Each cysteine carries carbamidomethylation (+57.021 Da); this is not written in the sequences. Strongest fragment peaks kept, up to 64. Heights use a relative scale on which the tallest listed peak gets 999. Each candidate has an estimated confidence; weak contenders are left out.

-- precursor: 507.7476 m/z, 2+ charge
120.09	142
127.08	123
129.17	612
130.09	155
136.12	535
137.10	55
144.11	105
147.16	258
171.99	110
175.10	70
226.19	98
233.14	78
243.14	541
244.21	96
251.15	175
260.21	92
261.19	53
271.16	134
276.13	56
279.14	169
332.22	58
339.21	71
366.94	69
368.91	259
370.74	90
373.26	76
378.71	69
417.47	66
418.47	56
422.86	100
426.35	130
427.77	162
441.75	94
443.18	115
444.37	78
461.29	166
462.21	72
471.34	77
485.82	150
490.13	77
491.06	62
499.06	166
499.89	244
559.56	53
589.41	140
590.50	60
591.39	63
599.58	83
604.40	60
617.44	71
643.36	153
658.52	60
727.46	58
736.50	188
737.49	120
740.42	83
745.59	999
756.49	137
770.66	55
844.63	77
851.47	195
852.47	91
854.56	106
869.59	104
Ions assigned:
m/z 147.16: y1 +K
m/z 332.22: y3 +AN
m/z 461.29: y4 +E
m/z 589.41: y5 +K
m/z 736.50: y6 +F
m/z 851.47: y7 +D
m/z 279.14: b2 +YD
m/z 129.17: y1-H2O
m/z 243.14: y2-H2O
m/z 251.15: a2
m/z 368.91: y6²⁺ or b6-H2O²⁺
m/z 426.35: b3 or y7²⁺
m/z 499.06: precursor-H2O²⁺
m/z 120.09: immonium F
m/z 590.50: y5 M+1
m/z 852.47: y7 M+1
What it could be:
* YDFKEANK, probability 0.99
Mods: none
Elemental formula: C46H67N11O15
Theoretical neutral mass: 1013.4818 Da
Error: -1.1 ppm
Intensity explained: 37%
Bonds covered: 6 of 7
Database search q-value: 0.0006
Observed mass: 1013.481 Da
Residues whose order the peaks leave open: A6-N7

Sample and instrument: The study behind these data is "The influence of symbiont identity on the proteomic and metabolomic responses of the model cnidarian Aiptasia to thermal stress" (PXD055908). Organism of origin: Exaiptasia diaphana. Recorded for this sample: material: host tissue fraction (symbionts removed). The digestion used trypsin. How were the spectra acquired? On Orbitrap Fusion Lumos, using HCD. MS2 resolution: low (0.5 m/z tolerance).